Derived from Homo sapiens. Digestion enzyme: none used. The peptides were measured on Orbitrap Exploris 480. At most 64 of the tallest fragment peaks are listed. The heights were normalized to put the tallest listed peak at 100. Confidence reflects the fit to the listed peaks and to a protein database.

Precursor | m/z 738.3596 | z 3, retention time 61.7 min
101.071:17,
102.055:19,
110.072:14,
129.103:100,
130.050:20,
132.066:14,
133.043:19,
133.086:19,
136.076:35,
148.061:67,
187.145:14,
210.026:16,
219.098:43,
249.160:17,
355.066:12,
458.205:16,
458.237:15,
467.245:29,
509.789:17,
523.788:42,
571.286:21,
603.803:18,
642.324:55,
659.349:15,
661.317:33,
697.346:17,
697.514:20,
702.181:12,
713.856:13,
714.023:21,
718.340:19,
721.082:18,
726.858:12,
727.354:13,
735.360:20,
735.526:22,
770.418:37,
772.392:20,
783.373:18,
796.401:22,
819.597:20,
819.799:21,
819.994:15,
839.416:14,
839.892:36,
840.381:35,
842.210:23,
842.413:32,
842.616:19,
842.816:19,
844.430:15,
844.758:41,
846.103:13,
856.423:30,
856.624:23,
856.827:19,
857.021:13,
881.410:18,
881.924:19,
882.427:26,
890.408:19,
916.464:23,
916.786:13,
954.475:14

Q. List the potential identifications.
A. DRADLAKYIC[Carbamidomethyl]DNQDTISSK [secure, 98%]

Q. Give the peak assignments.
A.
101.071 → Q immonium
129.103 → y1-H2O
133.043 → C(cam) immonium
136.076 → Y immonium
458.205 → b4
458.237 → b8-H2O^2
467.245 → b8^2
523.788 → b9^2
571.286 → b5
603.803 → b10^2
642.324 → b6
661.317 → b11^2
718.340 → b12^2
770.418 → b7
890.408 → b15^2
916.464 → b8-NH3

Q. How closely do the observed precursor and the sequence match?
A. A theoretical m/z of 738.3549 puts the error at +6.3 ppm.

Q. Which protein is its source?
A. Albumin (ALB, P02769, Bos taurus), residues 279 to 297.

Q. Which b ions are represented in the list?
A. b4, b5, b6, b7, b8, b9, b10, b11, b12 and b15.

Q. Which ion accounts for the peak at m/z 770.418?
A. The ion b7 gives the peak at m/z 770.418; it corresponds to the first 7 residues (DRADLAK), charge 1+.